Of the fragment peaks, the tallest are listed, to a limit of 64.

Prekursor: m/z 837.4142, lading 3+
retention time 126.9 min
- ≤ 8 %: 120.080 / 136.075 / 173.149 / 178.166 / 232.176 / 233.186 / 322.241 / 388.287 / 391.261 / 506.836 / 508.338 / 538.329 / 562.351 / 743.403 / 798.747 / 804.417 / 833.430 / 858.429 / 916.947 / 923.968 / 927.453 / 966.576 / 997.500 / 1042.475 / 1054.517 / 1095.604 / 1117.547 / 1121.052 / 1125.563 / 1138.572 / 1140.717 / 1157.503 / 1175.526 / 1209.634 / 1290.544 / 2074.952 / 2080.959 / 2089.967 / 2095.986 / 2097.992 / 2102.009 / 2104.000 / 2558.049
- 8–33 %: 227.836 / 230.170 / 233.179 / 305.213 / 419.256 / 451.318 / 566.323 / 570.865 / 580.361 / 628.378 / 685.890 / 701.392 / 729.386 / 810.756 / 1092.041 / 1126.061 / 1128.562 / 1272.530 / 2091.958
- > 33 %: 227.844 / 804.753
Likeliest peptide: [TMTpro]-NFYES[Phospho]DDDQK[TMTpro]EK[TMTpro] [very strong, 99%]
Mods: a TMTpro tag on the N-terminus, phosphorylation on S5, a TMTpro tag on K10 and a TMTpro tag on K12 | Molecular formula: C88[13C]21H168N19[15N]6O39P | Share of listed intensity explained: 54% | Bonds covered: 11 of 11 | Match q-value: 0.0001 | From protein: AP-3 complex subunit beta-1 (AP3B1, O00203) | Protein's organism: Homo sapiens | Precursor neutral mass: 2509.221 Da
Ions assigned:
m/z 120.080: F immonium
m/z 136.075: Y immonium
m/z 305.213: whole tag
m/z 391.261: a1
m/z 419.256: b1
m/z 451.318: y1
m/z 506.836: y3++
m/z 538.329: a2
m/z 562.351: y2-H2O
m/z 566.323: b2
m/z 570.865: y4++
m/z 580.361: y2
m/z 628.378: y5++
m/z 685.890: y6++
m/z 701.392: a3
m/z 729.386: b3
m/z 743.403: y7++
m/z 804.753: parent-H3PO4+++
m/z 858.429: b4
m/z 916.947: b10-H3PO4++
m/z 923.968: y10-H3PO4++
m/z 927.453: b5-H3PO4
m/z 997.500: y11-H3PO4++
m/z 1042.475: b6-H3PO4
m/z 1140.717: y4
m/z 1157.503: b7-H3PO4
m/z 1272.530: b8-H3PO4
m/z 2074.952: y11-NH3
m/z 2091.958: y11

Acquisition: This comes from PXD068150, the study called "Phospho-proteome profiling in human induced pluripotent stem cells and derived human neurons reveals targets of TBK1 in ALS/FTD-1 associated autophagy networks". Biological source: Homo sapiens. The protein sample was treated with trypsin for digestion. Which fragmentation method? HCD.